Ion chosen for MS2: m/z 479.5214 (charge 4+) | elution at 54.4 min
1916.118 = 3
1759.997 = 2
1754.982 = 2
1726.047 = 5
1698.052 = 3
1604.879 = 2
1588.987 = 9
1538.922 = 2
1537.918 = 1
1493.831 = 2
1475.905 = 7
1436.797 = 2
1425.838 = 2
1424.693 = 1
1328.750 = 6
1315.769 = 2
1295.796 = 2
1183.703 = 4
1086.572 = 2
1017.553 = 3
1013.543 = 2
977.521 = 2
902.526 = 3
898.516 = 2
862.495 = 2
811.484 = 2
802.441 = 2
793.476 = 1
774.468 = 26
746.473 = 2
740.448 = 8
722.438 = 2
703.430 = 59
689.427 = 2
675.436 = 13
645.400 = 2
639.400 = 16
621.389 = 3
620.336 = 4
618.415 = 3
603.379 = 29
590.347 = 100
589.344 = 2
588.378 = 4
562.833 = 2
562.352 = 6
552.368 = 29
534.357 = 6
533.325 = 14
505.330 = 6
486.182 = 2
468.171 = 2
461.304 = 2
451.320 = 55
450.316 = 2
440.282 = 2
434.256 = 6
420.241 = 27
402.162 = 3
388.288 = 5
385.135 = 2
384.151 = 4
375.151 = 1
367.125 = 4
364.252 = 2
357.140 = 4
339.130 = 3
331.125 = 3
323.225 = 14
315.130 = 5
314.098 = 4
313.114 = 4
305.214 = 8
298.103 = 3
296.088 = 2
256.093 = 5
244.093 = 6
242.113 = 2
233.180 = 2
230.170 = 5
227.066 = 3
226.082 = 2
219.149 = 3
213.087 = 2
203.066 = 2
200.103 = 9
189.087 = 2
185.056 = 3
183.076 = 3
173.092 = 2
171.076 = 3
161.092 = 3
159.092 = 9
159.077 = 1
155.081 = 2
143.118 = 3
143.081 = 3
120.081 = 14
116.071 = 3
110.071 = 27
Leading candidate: [TMTpro]-DLGLAQDSATSTK[TMTpro] (firm, 99%)
Modifications: a TMTpro tag on the N-terminus and a TMTpro tag on K13
Mass error: +0.5 ppm
Share of listed intensity explained: 63%
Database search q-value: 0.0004
Taxon: Rattus norvegicus
Precursor neutral mass: 1914.056 Da
Order taken from the database: none
Assigned peaks:
ion	m/z
int AT-H2O	155.081
int SA	159.077
int TS-CO	161.092
int TS-H2O	171.076
int AT	173.092
int DS-H2O	185.056
int TS	189.087
int AQ	200.103
int DS	203.066
int QD	244.093
cleaved tag	305.214
int QDS-H2O	313.114
int AQD	315.130
int QDS	331.125
int DSAT	375.151
int AQDS	402.162
b1	420.241
y1	451.320
a2	505.330
b2	533.325
y2-H2O	534.357
y2	552.368
a3	562.352
b3	590.347
y3-H2O	621.389
y3	639.400
a4	675.436
b4	703.430
y4-H2O	722.438
y4	740.448
a5	746.473
b5	774.468
y5-H2O	793.476
y5	811.484
y6	898.516
b6	902.526
y7	1013.543
b7	1017.553
b8-H2O	1086.572

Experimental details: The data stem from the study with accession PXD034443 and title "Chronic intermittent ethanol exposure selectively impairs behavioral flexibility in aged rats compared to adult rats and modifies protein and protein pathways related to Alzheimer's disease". The sample originates from Rattus norvegicus. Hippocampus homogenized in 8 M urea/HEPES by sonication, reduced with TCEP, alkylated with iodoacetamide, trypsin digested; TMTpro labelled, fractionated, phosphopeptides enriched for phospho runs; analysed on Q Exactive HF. Recorded for this sample: material: hippocampus; time: young adult (8 weeks old at start); tmt mix: ethanol gavage and water gavage rats; fraction: 23. For digestion, trypsin was used. The measurements were made on Q Exactive HF.